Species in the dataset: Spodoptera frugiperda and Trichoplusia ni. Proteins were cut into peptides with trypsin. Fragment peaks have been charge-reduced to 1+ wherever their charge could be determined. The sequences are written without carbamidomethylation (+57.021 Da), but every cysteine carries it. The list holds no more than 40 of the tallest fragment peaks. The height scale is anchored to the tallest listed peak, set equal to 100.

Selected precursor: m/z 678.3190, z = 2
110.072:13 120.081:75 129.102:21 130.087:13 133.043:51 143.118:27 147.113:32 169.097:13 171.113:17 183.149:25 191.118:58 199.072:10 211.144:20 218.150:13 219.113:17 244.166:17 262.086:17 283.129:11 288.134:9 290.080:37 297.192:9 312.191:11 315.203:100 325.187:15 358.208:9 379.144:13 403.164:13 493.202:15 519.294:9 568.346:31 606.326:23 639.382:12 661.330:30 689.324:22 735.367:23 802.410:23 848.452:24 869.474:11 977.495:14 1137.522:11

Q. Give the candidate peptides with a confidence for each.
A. AFCEIESGFPAK
Est. probability: 99%
Next best: none found

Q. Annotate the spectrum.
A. y3+ 315.20, imm. F 120.08, a2+ 191.12, imm. C(cam) 133.04, int(CE) 290.08, y1+ 147.11, y8+ 848.45, y6+ 606.33, y7+ 735.37, y1-H2O+ 129.10, b2+ 219.11, int(CE-CO) 262.09, y9+ 977.50, int(CEI) 403.16, int(PA) 169.10, b3+ 379.14, y2+ 218.15, y1-NH3+ 130.09, y10+ 1137.52, y5+ 519.29, y3-H2O+ 297.19

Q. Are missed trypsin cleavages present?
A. Missed cleavages: none.

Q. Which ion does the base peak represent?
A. Peak at m/z 315.203, assigned y3+: the last 3 residues (PAK), charge 1+.

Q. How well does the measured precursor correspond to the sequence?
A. Theory gives m/z 678.3186; the error is then +0.5 ppm.

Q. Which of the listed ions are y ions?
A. y1, y2, y3, y5, y6, y7, y8, y9 and y10.